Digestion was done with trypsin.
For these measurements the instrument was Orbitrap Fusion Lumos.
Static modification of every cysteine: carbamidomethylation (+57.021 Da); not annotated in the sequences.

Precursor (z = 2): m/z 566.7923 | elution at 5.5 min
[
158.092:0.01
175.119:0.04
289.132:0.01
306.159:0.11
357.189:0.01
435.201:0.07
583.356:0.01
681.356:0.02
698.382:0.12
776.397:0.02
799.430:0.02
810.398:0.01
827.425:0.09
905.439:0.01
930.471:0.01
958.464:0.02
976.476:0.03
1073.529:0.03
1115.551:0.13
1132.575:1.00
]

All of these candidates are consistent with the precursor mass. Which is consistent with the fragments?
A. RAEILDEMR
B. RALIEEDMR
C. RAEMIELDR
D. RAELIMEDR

Candidate A: RAEILDEMR. Tally of matched b and y ions: 11 for A, 7 for B, 6 for C and 7 for D.

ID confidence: firm, 99%
Peak labels: precursor+ 1132.575 | b6+ 698.382 | y2+ 306.159 | b7+ 827.425 | y3+ 435.201 | y1+ 175.119 | y8+ 976.476 | b6-NH3+ 681.356 | b8+ 958.464 | a7+ 799.430 | y6+ 776.397 | y2-NH3+ 289.132 | b5+ 583.356 | y7+ 905.439 | b3+ 357.189 | b7-NH3+ 810.398 | y1-NH3+ 158.092 | a8+ 930.471